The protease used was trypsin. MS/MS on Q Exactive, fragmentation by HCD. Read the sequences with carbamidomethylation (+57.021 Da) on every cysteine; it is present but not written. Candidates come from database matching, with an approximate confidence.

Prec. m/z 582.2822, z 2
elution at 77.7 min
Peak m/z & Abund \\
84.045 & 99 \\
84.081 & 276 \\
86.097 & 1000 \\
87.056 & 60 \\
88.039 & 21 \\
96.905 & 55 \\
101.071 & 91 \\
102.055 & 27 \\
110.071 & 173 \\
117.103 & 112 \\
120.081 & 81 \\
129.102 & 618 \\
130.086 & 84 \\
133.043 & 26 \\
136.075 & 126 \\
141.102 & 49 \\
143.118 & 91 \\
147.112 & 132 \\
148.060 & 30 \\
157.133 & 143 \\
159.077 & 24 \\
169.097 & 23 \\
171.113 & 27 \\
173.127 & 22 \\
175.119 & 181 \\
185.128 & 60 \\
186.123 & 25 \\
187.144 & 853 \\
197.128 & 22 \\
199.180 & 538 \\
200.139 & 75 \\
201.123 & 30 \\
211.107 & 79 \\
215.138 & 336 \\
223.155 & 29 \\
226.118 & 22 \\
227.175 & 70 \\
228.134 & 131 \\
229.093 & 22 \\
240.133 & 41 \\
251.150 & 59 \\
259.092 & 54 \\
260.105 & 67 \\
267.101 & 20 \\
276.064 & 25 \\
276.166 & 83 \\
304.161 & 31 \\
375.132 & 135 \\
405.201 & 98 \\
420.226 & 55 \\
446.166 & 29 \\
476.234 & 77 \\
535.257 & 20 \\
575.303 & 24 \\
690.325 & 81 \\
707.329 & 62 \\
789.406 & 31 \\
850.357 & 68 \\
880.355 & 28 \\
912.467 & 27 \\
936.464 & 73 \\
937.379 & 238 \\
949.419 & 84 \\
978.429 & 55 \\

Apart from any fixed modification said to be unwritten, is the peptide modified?
No modifications to list.

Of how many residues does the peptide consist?
Number of residues: 10.

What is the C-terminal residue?
Lysine (K).

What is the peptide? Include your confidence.
LLGGCQDCLK [99%]

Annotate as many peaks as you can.
86.10 = imm(L/I) | 129.10 = y1-18 | 199.18 = a2 | 84.08 = imm(K-17) | 937.38 = y8 | 147.11 = y1 | 228.13 = int LGG | 84.05 = imm(Q-17) | 101.07 = imm(Q) | 130.09 = y1-17 | 227.18 = b2 | 420.23 = y3 | 880.36 = y7 | 133.04 = imm(C(cam)) | 88.04 = imm(D) | 535.26 = y4

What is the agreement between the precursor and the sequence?
The theoretical value, m/z 582.2810, yields a relative error of +2.0 ppm.

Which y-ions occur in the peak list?
y1, y3, y4, y7 and y8.

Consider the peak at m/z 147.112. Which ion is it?
That's y1 at m/z 147.112, in other words the last residue (K), charge 1+.